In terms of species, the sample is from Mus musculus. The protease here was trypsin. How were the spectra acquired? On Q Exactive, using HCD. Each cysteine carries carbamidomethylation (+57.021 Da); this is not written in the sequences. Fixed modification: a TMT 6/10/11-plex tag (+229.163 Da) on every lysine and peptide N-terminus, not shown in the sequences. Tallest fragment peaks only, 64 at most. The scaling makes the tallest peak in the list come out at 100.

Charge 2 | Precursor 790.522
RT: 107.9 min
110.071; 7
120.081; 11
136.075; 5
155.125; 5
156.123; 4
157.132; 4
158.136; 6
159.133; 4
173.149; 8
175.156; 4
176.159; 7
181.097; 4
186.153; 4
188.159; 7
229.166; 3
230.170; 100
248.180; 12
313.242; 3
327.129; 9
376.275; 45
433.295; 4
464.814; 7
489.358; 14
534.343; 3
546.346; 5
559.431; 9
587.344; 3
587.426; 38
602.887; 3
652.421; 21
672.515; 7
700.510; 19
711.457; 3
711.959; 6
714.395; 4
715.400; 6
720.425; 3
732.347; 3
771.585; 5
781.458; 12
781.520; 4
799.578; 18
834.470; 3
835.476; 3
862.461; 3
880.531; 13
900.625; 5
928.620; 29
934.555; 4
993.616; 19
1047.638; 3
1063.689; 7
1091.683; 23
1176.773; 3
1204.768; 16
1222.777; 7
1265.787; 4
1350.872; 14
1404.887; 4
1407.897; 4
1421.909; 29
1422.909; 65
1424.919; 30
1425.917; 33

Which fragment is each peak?
y1 at 376.275 | y2 at 489.358 | y3 at 652.421 | y4 at 781.458 | y5 at 880.531 | y6 at 993.616 | b1 at 587.426 | b2 at 700.510 | b3 at 799.578 | b4 at 928.620 | b4^2+ at 464.814 | b5 at 1091.683 | b5^2+ at 546.346 | b6 at 1204.768 | b6^2+ at 602.887 | a1 at 559.431 | a2 at 672.515 | a3 at 771.585 | a4 at 900.625 | a5 at 1063.689 | a6 at 1176.773 | precursor-H2O^2+ at 781.520 | imm(Y) at 136.075 | whole tag at 230.170

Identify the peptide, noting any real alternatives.
  KLVEYLK	0.99

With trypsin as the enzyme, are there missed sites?
The enzyme failed to cut after K1, giving a count of 1.

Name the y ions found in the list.
y1, y2, y3, y4, y5 and y6.

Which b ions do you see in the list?
b1, b2, b3, b4, b5 and b6.

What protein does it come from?
UDP-glucuronosyltransferase 1A7 (Ugt1a7, Q6ZQM8), residues 133 to 139; it is shared, with other genes numbering 3.